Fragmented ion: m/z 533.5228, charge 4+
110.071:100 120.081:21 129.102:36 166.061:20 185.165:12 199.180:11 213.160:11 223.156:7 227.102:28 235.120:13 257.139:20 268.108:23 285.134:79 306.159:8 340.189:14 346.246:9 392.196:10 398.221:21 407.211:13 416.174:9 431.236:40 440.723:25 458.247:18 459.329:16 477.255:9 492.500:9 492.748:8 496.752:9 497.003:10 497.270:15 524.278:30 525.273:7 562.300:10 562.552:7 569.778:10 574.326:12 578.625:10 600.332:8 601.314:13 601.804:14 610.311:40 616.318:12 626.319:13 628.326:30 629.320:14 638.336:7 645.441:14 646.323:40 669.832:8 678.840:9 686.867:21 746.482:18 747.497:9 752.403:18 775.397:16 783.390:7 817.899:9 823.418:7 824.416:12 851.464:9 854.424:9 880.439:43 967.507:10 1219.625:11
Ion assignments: 431.236 = y5; 646.323 = y7 +NT; 783.390 = y8 +H; 392.196 = y8^2; 880.439 = y9 +P; 440.723 = y9^2; 497.270 = y10^2 +I; 1219.625 = y12 +PE; 610.311 = y12^2; 407.211 = y12^3; 678.840 = y13^2 +H; 817.899 = y15^2 +MF; 578.625 = y16^3 +V; 616.318 = y17^3 +I; 496.752 = y18^4 +H; 285.134 = b2 +FH; 398.221 = b3 +I; 628.326 = b5 +VM; 775.397 = b6 +F; 569.778 = b9^2 +HPE; 626.319 = b10^2 +I; 601.314 = y12-H2O^2; 601.804 = y12-NH3^2; 669.832 = y13-H2O^2; 257.139 = a2; 600.332 = a5; 185.165 = int IV-CO; 213.160 = int IV; 227.102 = int PE; 235.120 = int HP; 340.189 = int PEI; 416.174 = int MFH; 110.071 = H immonium; 120.081 = F immonium; 497.003 = y18^4 M+1
Interpretation: FHIVMFHPEIPHNTGAAGR
Certainty: 99%
Modifications: none
Elemental formula: C97H143N29O24S
Precursor error: +1.8 ppm
Taxon: Akkermansia muciniphila
Measured neutral mass: 2130.062 Da
Stretches of unproven order: P8-E9, N13-T14, G15-R19

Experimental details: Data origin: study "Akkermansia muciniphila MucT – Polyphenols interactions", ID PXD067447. Sample: Akkermansia muciniphila ATCC BAA-835. Protease: trypsin. Note that the data were acquired on Orbitrap Exploris 480 with HCD fragmentation.